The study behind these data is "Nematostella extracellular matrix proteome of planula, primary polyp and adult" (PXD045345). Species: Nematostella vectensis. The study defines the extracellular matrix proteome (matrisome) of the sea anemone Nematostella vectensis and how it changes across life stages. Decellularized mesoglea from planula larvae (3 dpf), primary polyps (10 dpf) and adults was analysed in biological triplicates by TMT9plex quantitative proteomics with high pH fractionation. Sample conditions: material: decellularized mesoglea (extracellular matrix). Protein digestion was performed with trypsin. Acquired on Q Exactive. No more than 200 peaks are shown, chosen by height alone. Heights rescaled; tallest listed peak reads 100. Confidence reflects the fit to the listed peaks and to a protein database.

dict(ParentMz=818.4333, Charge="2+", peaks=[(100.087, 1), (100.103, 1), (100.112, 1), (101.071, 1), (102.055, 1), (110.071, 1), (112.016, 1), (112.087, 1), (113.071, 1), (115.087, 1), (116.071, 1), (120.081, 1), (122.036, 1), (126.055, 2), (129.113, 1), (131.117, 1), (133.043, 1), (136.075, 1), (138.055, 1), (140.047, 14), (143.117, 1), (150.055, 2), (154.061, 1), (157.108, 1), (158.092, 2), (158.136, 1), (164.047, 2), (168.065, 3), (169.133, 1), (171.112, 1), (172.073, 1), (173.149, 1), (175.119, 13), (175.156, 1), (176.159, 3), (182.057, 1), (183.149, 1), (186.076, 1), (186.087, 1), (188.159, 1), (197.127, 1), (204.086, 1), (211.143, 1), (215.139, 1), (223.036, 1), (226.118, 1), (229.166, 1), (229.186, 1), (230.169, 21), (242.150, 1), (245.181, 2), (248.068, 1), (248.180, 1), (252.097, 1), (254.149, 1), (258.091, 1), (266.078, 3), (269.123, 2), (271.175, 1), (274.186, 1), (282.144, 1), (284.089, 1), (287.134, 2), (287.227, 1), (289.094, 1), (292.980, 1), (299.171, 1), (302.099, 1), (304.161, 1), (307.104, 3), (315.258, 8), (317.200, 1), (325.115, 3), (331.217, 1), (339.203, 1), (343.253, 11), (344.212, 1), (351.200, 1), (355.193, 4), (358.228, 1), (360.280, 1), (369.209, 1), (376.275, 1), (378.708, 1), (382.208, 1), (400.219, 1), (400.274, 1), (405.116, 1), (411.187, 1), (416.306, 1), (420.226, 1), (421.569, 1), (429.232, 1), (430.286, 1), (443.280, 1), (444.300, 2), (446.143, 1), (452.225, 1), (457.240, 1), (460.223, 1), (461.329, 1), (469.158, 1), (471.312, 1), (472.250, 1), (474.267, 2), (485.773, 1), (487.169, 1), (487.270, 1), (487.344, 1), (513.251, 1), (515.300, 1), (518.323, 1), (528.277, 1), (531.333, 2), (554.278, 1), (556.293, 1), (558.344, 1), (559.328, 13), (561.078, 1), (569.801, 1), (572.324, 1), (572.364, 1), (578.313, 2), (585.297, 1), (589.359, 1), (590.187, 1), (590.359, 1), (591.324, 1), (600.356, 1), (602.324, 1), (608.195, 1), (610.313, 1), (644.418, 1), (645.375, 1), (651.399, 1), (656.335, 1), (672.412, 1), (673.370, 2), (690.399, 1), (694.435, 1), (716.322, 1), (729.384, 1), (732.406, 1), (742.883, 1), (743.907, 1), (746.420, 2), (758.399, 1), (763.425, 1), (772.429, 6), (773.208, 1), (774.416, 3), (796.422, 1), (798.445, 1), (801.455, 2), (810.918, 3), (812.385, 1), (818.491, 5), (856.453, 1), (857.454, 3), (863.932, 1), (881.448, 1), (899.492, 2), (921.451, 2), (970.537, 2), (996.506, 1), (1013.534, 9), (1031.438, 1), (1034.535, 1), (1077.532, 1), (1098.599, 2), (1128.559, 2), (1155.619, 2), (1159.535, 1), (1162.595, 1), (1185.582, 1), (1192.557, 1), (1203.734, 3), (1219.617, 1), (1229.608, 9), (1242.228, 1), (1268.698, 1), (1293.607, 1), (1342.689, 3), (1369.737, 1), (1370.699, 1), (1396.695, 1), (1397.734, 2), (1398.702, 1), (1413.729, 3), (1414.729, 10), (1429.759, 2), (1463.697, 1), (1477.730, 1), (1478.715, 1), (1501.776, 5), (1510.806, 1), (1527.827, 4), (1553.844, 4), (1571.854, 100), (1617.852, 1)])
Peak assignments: 101.071 [Q immonium], 102.055 [E immonium], 112.087 [R-NH3 immonium], 129.113 [R immonium], 157.108 [y(1)-H2O], 158.092 [y(1)-NH3], 175.119 [y(1)], 230.169 [cleaved tag], 287.134 [y(2)-NH3], 304.161 [y(2)], 315.258 [a(1)], 343.253 [b(1)], 400.219 [y(3)-NH3], 416.306 [a(2)], 444.300 [b(2)], 457.240 [y(4)-NH3], 474.267 [y(4)], 531.333 [a(3)], 559.328 [b(3)], 585.297 [y(5)-NH3], 602.324 [y(5)], 645.375 [a(4)], 673.370 [b(4)], 746.420 [a(5)], 774.416 [b(5)], 798.445 [y(7)-CH4SO], 857.454 [b(6)-CH4SO], 899.492 [y(8)-CH4SO], 921.451 [b(6)], 970.537 [b(7)-CH4SO], 1013.534 [y(9)-CH4SO], 1034.535 [b(7)], 1077.532 [y(9)], 1098.599 [b(8)-CH4SO], 1128.559 [y(10)-CH4SO], 1155.619 [b(9)-CH4SO], 1162.595 [b(8)], 1192.557 [y(10)], 1219.617 [b(9)], 1229.608 [y(11)-CH4SO], 1268.698 [b(10)-CH4SO], 1293.607 [y(11)], 1397.734 [b(11)-CH4SO]
Proposed peptide: (+229.16)-ITDNTM(+15.99)LQGIER (99%)
Theoretical neutral mass: 1634.8501 Da | Precursor mass error: +1.2 ppm | Taxon: Nematostella vectensis